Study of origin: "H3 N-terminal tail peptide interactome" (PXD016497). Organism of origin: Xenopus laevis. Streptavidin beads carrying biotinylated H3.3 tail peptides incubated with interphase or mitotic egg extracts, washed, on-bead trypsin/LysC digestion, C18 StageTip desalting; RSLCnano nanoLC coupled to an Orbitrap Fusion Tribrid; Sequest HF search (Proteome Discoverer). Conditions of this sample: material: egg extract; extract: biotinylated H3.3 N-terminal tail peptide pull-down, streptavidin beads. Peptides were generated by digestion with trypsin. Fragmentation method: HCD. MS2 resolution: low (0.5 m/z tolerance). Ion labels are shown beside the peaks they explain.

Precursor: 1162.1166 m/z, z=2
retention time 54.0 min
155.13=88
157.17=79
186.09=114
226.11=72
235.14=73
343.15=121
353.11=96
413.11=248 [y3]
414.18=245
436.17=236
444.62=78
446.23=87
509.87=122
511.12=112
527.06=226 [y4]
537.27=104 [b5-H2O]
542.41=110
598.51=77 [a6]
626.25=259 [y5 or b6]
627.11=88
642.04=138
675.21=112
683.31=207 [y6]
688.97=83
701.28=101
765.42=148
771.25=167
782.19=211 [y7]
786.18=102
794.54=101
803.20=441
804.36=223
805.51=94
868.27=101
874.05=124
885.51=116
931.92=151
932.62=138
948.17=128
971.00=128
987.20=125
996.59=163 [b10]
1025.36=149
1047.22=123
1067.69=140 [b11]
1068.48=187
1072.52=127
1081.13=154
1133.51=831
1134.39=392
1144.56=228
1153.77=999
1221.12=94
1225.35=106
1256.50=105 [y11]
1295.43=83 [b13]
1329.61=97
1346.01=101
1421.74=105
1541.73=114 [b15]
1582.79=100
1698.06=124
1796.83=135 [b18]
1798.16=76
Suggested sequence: RVVISAPSADAPMFVVGVNHEK, 90%
Mods: none; Chemical formula: C103H167N29O30S; Calculated mass: 2322.2154 Da; Explained intensity: 20%; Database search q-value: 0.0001